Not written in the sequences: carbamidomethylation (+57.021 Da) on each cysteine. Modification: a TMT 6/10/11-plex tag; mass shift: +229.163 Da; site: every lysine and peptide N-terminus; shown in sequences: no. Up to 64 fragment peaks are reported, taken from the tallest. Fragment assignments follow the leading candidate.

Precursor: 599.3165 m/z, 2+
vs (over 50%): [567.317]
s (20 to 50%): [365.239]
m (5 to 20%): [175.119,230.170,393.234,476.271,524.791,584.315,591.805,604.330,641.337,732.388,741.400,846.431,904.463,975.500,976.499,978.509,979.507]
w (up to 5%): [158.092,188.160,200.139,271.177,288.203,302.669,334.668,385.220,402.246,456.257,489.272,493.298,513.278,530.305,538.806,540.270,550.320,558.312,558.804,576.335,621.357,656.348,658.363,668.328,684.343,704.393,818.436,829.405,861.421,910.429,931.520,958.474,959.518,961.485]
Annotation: y1 175.119, y2 288.203, y3 402.246, y4 530.305, y5 658.363, b1 393.234, b2 540.270, b3 668.328, b5 910.429, y1-NH3 158.092, y2-NH3 271.177, y3-NH3 385.220, y4-NH3 513.278, y5-NH3 641.337, y6-CH4SO 741.400, b2-CH4SO 476.271, b3-CH4SO 604.330, b4-CH4SO 732.388, b5-CH4SO 846.431, b6-CH4SO 959.518, a1 365.239, precursor-CH4SO++ 567.317, whole tag 230.170
Rank 1: YM(ox)QQNIR, confident
PTMs: oxidation on M2
Theoretical neutral mass: 1196.6175 Da
Precursor error: +0.8 ppm
Bond coverage: 6 of 6
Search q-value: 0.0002
Source protein: Cadherin-2 (Cdh2, Q9Z1Y3)
Residues: 527-533
Protein's organism: Rattus norvegicus
Neutral mass: 1196.618 Da
Order taken from the database: none

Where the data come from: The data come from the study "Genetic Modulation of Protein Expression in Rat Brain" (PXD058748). Species sampled: Rattus norvegicus. Sample details: material: whole brain. The peptides come from proteins digested with trypsin. Instrument and fragmentation method: Orbitrap Fusion, HCD.